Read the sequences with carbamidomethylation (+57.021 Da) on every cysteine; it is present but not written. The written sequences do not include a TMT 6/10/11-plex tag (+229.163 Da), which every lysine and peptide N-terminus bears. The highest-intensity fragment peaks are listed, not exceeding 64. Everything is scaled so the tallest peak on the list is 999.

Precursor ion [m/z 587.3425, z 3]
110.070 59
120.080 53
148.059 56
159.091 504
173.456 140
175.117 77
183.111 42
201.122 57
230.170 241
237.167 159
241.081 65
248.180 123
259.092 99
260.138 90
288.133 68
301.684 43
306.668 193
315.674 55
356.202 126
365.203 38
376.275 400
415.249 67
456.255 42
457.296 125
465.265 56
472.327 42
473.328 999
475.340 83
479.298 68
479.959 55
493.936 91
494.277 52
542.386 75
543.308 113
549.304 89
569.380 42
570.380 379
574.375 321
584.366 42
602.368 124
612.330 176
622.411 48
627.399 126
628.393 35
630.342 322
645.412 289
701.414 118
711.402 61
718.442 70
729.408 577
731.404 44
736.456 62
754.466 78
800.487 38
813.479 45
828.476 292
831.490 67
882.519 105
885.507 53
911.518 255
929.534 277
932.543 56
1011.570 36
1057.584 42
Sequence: GQQSVVTWATPK
Estimated probability: 99%
Modifications: only the fixed ones
Calculated monoisotopic mass: 1759.0034 Da
Matched intensity: 62%
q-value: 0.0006
Measured neutral mass: 1759.006 Da
Stretches of unproven order: G1-Q2
Assigned peaks:
* 159.091 = imm. W
* 183.111 = internal-VT-H2O
* 201.122 = internal-VT
* 230.170 = whole tag
* 237.167 = y2++
* 260.138 = internal-TW-CO
* 288.133 = internal-TW
* 376.275 = y1
* 415.249 = b2
* 473.328 = y2
* 543.308 = b3
* 574.375 = y3
* 612.330 = b4-H2O
* 627.399 = y4-H2O
* 630.342 = b4
* 645.412 = y4
* 701.414 = a5
* 711.402 = b5-H2O
* 729.408 = b5
* 800.487 = a6
* 813.479 = y5-H2O
* 828.476 = b6
* 831.490 = y5
* 911.518 = b7-H2O
* 932.543 = y6

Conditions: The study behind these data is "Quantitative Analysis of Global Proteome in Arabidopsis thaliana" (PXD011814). The specimen is from Arabidopsis thaliana. Quantitative proteomics of Arabidopsis thaliana seedlings comparing the gr1 mutant with wild type. Samples were TMT 6-plex labelled, pooled and fractionated by high pH reverse-phase HPLC, so each run is one fraction of the mixed sample. Sample conditions: material: seedling. Digestion protease: trypsin. The measurements used Q Exactive as the mass spectrometer and HCD for fragmentation.